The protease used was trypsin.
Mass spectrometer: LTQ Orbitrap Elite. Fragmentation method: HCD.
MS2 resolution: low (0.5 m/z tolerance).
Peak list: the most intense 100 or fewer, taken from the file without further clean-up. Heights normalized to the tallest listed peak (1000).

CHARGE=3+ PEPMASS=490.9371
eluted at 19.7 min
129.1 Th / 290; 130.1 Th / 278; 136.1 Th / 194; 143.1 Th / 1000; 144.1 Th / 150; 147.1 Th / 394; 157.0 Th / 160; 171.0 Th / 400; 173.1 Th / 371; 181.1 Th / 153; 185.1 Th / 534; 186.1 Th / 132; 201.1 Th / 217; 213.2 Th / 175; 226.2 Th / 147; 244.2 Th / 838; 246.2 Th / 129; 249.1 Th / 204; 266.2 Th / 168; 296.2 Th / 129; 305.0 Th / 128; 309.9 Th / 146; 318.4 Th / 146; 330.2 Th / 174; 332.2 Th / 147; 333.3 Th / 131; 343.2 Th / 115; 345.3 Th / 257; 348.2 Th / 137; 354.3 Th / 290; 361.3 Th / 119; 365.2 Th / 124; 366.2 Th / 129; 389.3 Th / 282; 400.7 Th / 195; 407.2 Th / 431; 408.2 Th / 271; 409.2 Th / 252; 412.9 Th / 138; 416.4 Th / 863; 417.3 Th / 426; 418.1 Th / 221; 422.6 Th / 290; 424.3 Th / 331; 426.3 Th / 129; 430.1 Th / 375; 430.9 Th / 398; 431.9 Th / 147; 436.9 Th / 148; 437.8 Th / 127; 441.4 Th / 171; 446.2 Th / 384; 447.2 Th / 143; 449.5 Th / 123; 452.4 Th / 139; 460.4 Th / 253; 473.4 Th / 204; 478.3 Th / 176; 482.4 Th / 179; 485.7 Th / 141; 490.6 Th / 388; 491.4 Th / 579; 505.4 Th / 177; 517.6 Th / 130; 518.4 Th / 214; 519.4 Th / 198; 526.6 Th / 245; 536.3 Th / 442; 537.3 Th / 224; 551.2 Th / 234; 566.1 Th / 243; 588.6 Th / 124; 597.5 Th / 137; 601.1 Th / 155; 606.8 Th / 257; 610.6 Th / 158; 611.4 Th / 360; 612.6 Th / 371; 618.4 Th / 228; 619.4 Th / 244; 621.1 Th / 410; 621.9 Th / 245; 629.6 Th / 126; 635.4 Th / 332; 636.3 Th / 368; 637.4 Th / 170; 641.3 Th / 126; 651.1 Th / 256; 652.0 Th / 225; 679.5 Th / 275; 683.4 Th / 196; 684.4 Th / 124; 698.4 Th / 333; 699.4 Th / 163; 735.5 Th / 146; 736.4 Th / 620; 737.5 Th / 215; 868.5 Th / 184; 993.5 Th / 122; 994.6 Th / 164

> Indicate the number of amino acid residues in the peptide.
13 residues in total.

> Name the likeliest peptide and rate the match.
LVQHGTVTVEYPK
How sure: 0.99
Alternatives: none in contention

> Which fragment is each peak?
147.1 is y1 +K, 244.2 is y2 +P, 407.2 is y3 +Y, 536.3 is y4 +E, 635.4 is y5 +V, 736.4 is y6 +T, 993.5 is y9 +GTV, 679.5 is y12^2+ +VQH, 213.2 is b2 +LV, 478.3 is b4 +QH, 636.3 is b6 +GT, 129.1 is y1-H2O, 226.2 is y2-H2O, 185.1 is a2, 618.4 is y5-NH3 or b6-H2O, 136.1 is Y immonium, 637.4 is b6 isotope, 737.5 is y6 isotope

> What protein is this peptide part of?
NADH ubiquinone oxidoreductase 20 kDa subunit (Ccel_1686, B8I2P4, Ruminiclostridium cellulolyticum), residues 8 to 20.

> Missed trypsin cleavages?
None were missed.